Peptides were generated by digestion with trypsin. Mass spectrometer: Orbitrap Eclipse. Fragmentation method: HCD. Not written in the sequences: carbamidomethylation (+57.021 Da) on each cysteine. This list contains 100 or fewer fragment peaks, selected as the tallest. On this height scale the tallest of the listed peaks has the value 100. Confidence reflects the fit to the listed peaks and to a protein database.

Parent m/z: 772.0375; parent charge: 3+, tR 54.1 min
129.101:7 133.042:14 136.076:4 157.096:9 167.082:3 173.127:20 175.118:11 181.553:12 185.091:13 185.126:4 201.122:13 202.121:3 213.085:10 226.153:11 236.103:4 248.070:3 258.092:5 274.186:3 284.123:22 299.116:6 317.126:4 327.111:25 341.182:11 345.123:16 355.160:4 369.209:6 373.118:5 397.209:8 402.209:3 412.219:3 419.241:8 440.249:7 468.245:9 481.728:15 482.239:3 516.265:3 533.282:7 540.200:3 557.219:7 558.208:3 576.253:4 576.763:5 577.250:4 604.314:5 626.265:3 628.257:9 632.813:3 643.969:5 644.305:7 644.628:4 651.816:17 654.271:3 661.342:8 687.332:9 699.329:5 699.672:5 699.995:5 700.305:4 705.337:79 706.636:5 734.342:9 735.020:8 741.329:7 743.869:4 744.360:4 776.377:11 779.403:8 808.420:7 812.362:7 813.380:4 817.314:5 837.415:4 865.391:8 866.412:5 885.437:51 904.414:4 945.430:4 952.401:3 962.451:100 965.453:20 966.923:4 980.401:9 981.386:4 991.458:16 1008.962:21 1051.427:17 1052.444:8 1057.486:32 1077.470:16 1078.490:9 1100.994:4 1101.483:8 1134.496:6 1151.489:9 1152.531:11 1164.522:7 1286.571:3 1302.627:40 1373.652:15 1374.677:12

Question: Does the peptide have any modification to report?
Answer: No, nothing to report.

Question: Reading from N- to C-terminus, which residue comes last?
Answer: R, arginine.

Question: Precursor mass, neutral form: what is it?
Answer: Multiplying (m/z − 1.00728) by 3 gives a neutral mass of 2313.091 Da.

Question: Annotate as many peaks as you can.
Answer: y8 962.451; y16++ 885.437; y11 1302.627; y19++ 1057.486; int(PSC-H2O) 327.111; int(PDA) 284.123; y18++ 1008.962; y17++ 965.453; a2 173.127; y11++ 651.816; int(PSC) 345.123; y9 1077.470; y8++ 481.728; y12 1373.652; imm C(cam) 133.042; int(SP) 185.091; b2 201.122; int(PK) 226.153; y1 175.118; int(PKD) 341.182; int(PD) 213.085; y12++ 687.332; y20+++ 734.342; int(SP-CO) 157.096; int(PDALA) 468.245; y7 865.391; y14++ 779.403; y3 419.241; int(PDAL) 397.209; y4 533.282; y5 604.314; int(CPD) 373.118; y8-NH3 945.430; y20++ 1100.994; y13++ 743.869; int(AL) 185.126; int(SP-H2O) 167.082; y4-NH3 516.265; y3-NH3 402.209; int(APKD) 412.219; int(SC) 248.070

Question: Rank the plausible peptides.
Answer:
* LSPSCPDALAPKDPCTANPFR | confident
Apparently also in the isolation window: DLAGHCYYALCSQDCQVVR, charge 3, m/z 772.34; its peaks: y2 274.186; y5 661.342; y8 991.458; b9 1051.427; y9 1151.489